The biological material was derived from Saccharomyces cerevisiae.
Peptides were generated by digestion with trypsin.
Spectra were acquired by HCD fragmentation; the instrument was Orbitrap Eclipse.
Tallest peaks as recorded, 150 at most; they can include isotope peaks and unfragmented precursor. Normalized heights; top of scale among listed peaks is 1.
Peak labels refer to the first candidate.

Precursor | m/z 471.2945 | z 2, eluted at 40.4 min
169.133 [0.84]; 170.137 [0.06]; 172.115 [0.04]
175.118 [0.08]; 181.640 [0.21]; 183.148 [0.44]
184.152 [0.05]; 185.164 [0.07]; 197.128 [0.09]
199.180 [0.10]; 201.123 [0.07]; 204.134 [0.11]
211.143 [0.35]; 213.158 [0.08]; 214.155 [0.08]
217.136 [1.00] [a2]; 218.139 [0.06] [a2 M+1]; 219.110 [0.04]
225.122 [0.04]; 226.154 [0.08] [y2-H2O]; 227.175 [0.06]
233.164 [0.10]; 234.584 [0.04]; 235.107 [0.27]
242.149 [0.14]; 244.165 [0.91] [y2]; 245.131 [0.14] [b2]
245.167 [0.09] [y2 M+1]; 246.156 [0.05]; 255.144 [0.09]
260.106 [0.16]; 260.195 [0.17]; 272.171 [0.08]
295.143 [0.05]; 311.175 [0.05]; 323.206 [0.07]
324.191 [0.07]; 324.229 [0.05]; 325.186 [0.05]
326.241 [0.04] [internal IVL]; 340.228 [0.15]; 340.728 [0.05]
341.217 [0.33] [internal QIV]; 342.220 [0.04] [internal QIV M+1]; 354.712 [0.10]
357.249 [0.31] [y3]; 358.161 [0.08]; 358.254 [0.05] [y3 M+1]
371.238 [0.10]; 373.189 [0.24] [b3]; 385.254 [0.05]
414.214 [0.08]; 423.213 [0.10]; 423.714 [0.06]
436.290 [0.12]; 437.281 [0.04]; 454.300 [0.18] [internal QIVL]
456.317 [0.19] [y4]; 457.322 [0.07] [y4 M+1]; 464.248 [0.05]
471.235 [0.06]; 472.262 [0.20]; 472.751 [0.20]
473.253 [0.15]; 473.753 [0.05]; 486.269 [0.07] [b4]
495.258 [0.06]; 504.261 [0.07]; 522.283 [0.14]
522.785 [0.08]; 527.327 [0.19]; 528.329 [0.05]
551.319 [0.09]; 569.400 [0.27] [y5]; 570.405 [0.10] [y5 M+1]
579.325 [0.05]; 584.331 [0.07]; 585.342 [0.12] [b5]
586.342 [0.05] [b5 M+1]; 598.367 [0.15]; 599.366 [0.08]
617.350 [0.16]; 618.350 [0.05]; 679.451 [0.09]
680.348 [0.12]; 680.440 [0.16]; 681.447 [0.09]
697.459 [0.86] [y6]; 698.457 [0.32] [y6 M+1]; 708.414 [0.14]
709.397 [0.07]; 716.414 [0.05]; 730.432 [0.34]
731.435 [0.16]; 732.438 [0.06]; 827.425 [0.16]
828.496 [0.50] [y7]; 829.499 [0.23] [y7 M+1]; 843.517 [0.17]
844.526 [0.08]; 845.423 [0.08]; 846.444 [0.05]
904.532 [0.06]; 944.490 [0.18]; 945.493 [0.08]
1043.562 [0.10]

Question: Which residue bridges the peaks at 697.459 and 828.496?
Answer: Spacing 131.037 -> methionine (M), residue mass 131.040.

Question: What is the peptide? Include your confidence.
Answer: IMQIVLPK (0.99)

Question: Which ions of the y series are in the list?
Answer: y2, y3, y4, y5, y6 and y7.

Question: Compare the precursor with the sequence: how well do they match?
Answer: theoretical_mz=471.2963; error=-3.7 ppm.